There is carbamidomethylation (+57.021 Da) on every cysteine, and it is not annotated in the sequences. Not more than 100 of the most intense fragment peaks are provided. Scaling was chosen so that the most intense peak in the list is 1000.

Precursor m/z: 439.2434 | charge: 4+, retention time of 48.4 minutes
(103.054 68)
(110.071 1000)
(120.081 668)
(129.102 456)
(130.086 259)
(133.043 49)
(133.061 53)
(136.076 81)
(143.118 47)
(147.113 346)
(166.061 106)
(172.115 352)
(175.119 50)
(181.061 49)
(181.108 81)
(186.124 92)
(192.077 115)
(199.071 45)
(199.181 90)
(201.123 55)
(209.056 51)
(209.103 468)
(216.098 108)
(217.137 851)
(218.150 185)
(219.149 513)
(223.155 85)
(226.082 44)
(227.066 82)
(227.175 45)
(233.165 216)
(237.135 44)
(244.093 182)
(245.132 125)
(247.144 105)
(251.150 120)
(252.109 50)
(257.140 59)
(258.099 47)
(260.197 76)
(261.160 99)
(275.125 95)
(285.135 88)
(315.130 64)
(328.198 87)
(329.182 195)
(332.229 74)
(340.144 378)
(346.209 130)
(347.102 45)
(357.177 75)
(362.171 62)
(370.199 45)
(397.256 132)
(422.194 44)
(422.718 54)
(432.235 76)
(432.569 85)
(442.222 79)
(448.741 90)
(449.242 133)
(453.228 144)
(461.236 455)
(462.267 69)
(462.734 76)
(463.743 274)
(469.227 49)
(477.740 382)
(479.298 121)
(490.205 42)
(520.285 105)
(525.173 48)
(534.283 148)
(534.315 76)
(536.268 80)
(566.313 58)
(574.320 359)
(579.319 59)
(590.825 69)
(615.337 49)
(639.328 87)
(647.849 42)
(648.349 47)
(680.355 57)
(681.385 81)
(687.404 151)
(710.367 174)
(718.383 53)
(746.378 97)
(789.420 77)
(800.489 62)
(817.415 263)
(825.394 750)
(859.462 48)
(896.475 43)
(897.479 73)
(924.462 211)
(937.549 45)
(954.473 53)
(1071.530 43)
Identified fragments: immonium H = 110.07, y1-H2O = 129.10, y1-NH3 = 130.09, y1 = 147.11, a2 = 181.11, y2-NH3 = 201.12, b2 = 209.10, y2 = 218.15, int DQA = 315.13, y3-H2O = 328.20, y3-NH3 = 329.18, b3 = 340.14, y3 = 346.21, int IDQ = 357.18, b4 = 453.23, y4 = 461.24, b8-NH3^2 = 469.23, b8^2 = 477.74, b9^2 = 534.28, b5 = 566.31, y5 = 574.32, b10^2 = 590.83, b6 = 680.36, y6 = 687.40, a7 = 789.42, y7 = 800.49, b7 = 817.42, y8 = 937.55, b8 = 954.47
Rank 1: AHMILNHHILIDQAK
Confidence: 0.99
PTMs: none; Chemical formula: C78H128N24O20S; Theoretical neutral mass: 1752.9457 Da; Bonds covered: 13 of 14; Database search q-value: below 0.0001; Order not fixed by the main ion series: A1-H2
Another precursor seems to contribute: NENVHFISQFHHLK [z=4] - b2 = 244.09, y2 = 260.20, y3 = 397.26, y4 = 534.32, y5 = 681.39, y7 = 896.48

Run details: The study covers Sulfurospirillum multivorans and Sulfurospirillum cavolei NBRC 109482. Recorded for this sample: material: cells; extract: crude extract, short SDS gel cleanup. The protein sample was treated with trypsin for digestion. How were the spectra acquired? On Orbitrap Fusion, using HCD.